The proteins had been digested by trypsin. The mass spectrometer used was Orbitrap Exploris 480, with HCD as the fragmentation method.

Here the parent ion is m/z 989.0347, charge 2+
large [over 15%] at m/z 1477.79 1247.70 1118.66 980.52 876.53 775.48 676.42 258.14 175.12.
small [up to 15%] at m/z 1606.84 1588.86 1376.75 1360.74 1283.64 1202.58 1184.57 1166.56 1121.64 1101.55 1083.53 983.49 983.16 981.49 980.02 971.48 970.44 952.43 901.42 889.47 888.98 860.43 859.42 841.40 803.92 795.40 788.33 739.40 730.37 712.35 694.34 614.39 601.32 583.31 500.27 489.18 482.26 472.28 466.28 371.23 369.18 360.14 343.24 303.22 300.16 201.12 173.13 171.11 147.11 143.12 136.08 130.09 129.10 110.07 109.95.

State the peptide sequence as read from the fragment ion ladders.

With m/z 989.0347 and charge 2+, the precursor has a neutral mass of 1976.055 Da.

y fragments, read from the C-terminus, starting with one water and one proton (19.018):
y1 175.12: +156.10 = R
y2 303.22: +128.10 = K
y3 466.28: +163.06 = Y
y5 676.42: +210.14 = tentatively L/I + P, order unknown
y6 775.48: +99.06 = V
y7 876.53: +101.05 = T
y9 1118.66: +242.13 = tentatively E + L/I, or K + N, order unknown
y10 1247.70: +129.04 = E
y11 1376.75: +129.05 = E
y12 1477.79: +101.04 = T
y13 1606.84: +129.05 = E
Delta (MH+ - last y): 370.22 = a gap, not read here

b ladder as read from the N-terminus, with a proton (1.007) as the base:
b2 201.12: +200.11 = tentatively L/I + S, or T + V, order unknown
b3 258.14: +57.02 = G
b4 371.23: +113.09 = L/I
b5 500.27: +129.04 = E
b6 601.32: +101.05 = T
b7 730.37: +129.05 = E
b8 859.42: +129.05 = E
b10 1101.55: +242.13 = tentatively E + L/I, or K + N, order unknown
b11 1202.58: +101.03 = T

What the steps support is <gap 200.11>GLETEE<gap 242.13>TV<gap 210.14>YKR; they leave the rest open. L = Leu or Ile.

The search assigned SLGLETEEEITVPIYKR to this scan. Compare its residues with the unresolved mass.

Gap 200.11 -> SL (200.116)
Gap 242.13 -> EI (242.127)
Gap 210.14 -> PI (210.137)
Peptide mass: 1976.047 Da (calculated).

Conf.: 99%
Fragment ions:
136.08: immonium Y
143.12: internal-LG-CO
171.11: internal-LG
173.13: a2
175.12: y1
201.12: b2
258.14: b3
300.16: internal-GLE
303.22: y2
343.24: a4
360.14: internal-ETE
371.23: b4
466.28: y3
472.28: a5
482.26: b5-H2O
489.18: internal-ETEE
500.27: b5
583.31: b6-H2O
601.32: b6
676.42: y5
712.35: b7-H2O
730.37: b7
739.40: y12 2+
775.48: y6
795.40: y13-NH3 2+
803.92: y13 2+
841.40: b8-H2O
859.42: b8
876.53: y7
888.98: y15 2+
970.44: b9-H2O
980.02: parent-H2O 2+
980.52: parent-NH3 2+
1083.53: b10-H2O
1101.55: b10
1118.66: y9
1184.57: b11-H2O
1202.58: b11
1247.70: y10
1283.64: b12-H2O
1376.75: y11
1477.79: y12
1606.84: y13